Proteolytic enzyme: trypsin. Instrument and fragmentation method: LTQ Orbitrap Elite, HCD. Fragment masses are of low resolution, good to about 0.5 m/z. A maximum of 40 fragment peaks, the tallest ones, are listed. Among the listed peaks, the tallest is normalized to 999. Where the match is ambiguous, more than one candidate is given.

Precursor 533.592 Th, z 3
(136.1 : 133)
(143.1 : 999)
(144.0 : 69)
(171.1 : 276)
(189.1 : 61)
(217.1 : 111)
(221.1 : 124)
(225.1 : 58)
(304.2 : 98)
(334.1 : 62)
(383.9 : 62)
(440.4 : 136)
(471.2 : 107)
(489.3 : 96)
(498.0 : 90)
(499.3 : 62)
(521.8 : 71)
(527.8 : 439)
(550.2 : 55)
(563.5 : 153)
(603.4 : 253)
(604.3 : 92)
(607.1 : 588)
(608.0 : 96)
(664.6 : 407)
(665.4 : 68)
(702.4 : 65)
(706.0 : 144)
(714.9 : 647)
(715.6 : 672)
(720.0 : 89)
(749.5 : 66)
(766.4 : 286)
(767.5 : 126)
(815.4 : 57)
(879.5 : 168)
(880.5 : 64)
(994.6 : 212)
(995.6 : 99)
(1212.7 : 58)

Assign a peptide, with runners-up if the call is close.
GLTDSMDLYNWRK (99%)

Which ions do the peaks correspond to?
imm(Y) at 136.1, a2+ at 143.1, b2+ at 171.1, y5++ at 383.9, y6++ at 440.4, y3+ at 489.3, y7++ at 498.0, parent-H2O+++ at 527.8, y8++ at 563.5, y4+ at 603.4, y4+ 13C at 604.3, y9++ at 607.1, y10++ at 664.6, b7-H2O+ at 702.4, y11-H2O++ at 706.0, y11++ at 714.9, y5-NH3+ at 749.5, y5+ at 766.4, y5+ 13C at 767.5, b8-H2O+ at 815.4, y6+ at 879.5, y6+ 13C at 880.5, y7+ at 994.6, y7+ 13C at 995.6, y9+ at 1212.7

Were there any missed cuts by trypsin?
The missed-cleavage count is 1, with no cut after R12.

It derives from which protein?
Phage tail region protein (Ccel_1502, B8I228, Ruminiclostridium cellulolyticum), residues 68 to 80.